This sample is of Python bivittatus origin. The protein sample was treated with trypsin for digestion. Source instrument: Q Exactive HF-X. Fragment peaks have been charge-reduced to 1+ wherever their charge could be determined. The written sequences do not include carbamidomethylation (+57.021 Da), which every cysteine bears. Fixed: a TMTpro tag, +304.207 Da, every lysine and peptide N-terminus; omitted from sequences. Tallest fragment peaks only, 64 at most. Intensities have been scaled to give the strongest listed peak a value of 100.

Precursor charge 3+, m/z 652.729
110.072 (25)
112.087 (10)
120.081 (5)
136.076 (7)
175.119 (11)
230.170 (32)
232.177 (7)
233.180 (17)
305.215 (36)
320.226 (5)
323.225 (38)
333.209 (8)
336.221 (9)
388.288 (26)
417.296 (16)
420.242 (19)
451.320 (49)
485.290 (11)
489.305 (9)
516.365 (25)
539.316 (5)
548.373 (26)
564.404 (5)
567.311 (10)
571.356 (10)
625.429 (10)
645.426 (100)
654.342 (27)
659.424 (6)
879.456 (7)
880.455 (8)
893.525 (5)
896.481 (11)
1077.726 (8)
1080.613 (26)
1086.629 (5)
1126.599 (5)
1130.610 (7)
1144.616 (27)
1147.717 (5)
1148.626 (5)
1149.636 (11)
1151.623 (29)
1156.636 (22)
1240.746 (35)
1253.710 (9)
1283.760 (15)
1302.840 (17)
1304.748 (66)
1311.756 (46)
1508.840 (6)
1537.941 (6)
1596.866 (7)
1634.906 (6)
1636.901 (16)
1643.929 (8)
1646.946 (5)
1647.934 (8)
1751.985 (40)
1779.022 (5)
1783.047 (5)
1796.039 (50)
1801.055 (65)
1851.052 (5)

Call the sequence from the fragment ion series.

The precursor's neutral mass is 1955.165 Da, given m/z 652.729 and charge 3+.

Reading the y ions from the C-terminus, with water plus a proton (19.018) as the start:
y1 451.320: +432.302 = K(+304.21)
y2 548.373: +97.053 = P
y3 645.426: +97.053 = P
y4 1077.726: +432.300 = K(+304.21)
y6 1302.840: +225.114 = tentatively P + Q, order unknown
From the final y ion to the full peptide (MH+): 653.33 = tentatively W + Y, after taking off the terminal +304.21, order unknown

b series read N-terminus first; origin at a proton (1.007):
b1 420.242: +419.235 = D with the terminal +304.21
b2 567.311: +147.069 = F
b3 654.342: +87.031 = S
b5 879.456: +225.114 = tentatively P + Q, order unknown
b6 1311.756: +432.300 = K(+304.21)
MH+ minus water minus the last b ion: 626.41 = an open gap

Sequence with mass gaps: DFS[225.114 Da]KPPK.

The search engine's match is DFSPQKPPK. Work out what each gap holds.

The gap of 225.114 is PQ, calculated 225.111.
Its calculated mass is 1955.166 Da, and the precursor gives 1955.165.

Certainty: near certain
Interpreted peaks:
| m/z | ion |
|---|---|
| 120.081 | imm. F |
| 305.215 | cleaved tag |
| 420.242 | b1+ |
| 451.320 | y1+ |
| 539.316 | a2+ |
| 548.373 | y2+ |
| 567.311 | b2+ |
| 645.426 | y3+ |
| 654.342 | b3+ |
| 879.456 | b5+ |
| 1077.726 | y4+ |
| 1283.760 | a6+ |
| 1302.840 | y6+ |
| 1311.756 | b6+ |